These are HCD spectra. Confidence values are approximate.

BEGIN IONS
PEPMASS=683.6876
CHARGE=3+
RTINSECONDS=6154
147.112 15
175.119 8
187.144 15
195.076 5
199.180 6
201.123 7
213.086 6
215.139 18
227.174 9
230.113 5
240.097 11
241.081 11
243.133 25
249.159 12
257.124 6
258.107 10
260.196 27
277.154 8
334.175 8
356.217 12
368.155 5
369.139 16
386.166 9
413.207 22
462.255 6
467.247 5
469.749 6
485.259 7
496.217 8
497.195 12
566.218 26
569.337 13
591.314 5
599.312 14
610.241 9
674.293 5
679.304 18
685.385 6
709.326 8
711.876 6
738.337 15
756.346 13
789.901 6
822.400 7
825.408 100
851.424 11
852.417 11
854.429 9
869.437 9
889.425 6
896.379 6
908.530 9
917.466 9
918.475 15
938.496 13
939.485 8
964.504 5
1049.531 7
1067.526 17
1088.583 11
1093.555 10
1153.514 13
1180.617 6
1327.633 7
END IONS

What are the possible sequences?
QEQQIELLEIPEHSDIK (firm)

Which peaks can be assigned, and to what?
- y1+, 147.112
- y2+, 260.196
- y4+, 462.255
- y5+, 599.312
- y7+, 825.408
- y7++, 413.207
- y8+, 938.496
- y8++, 469.749
- y9+, 1067.526
- y10+, 1180.617
- y12++, 711.876
- b2+, 258.107
- b3+, 386.166
- b6+, 756.346
- b7+, 869.437
- y9-H2O+, 1049.531
- b2-H2O+, 240.097
- b2-NH3+, 241.081
- b3-H2O+, 368.155
- b3-NH3+, 369.139
- b4-H2O+, 496.217
- b4-NH3+, 497.195
- b6-H2O+, 738.337
- b7-H2O+, 851.424
- b8-H2O+, 964.504
- b9-H2O+, 1093.555
- a2+, 230.113
- LL-CO internal, 199.180
- IE-CO internal, 215.139
- LL internal, 227.174
- IE internal, 243.133
- QQ internal, 257.124
- IEL internal, 356.217
- ELLE internal, 485.259
- PEHSD internal, 566.218
- PEHSDI internal, 679.304

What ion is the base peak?
m/z 825.408 is due to y7+, that is, the last 7 residues (PEHSDIK), charge 1+.

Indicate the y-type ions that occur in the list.
y1, y2, y4, y5, y7, y8, y9, y10 and y12.

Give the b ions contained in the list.
b2, b3, b6 and b7.

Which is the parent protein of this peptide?
CWF19-like protein 1 (CWF19L1, Q69YN2), residues 441 to 457.